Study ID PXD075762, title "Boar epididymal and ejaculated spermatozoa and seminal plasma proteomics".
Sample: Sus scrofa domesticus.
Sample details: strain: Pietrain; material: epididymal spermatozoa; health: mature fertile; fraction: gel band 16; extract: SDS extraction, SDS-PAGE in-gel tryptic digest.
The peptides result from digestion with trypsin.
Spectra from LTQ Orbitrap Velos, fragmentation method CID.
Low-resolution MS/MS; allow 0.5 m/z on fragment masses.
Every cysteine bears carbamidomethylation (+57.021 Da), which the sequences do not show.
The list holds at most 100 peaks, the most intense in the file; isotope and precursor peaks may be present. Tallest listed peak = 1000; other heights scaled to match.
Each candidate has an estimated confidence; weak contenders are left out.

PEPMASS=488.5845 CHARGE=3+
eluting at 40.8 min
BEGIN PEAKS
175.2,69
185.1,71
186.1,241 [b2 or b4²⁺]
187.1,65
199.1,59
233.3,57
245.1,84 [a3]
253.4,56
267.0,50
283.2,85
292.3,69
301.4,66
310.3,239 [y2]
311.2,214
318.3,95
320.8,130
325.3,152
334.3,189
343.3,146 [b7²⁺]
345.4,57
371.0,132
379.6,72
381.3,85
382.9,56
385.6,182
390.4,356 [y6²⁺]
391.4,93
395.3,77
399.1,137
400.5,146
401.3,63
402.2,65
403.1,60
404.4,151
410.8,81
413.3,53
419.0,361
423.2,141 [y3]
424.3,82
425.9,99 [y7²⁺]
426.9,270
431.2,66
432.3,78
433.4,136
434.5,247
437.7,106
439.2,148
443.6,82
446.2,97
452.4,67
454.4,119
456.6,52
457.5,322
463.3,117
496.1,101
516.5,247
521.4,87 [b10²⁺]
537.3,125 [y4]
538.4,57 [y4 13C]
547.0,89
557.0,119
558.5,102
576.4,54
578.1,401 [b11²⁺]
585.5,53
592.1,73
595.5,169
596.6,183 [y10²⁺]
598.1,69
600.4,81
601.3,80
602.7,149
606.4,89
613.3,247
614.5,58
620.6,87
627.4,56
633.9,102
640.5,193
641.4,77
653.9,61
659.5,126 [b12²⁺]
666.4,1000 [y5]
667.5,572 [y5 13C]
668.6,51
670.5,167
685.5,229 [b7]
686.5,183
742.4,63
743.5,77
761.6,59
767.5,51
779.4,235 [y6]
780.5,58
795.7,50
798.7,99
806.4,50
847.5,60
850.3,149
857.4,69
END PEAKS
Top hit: GKSPDEALENIYK (prob. 99%)
Mods: none | Calculated monoisotopic mass: 1462.7304 Da | Bond coverage: 8 of 12 | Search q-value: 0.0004 | Protein match: Tubulin polymerization promoting protein family member 2 (TPPP2, A0A8D0QLY7) | Location: 84-96 | Measured neutral mass: 1462.732 Da | Residues whose order the peaks leave open: G1-S3, P4-E6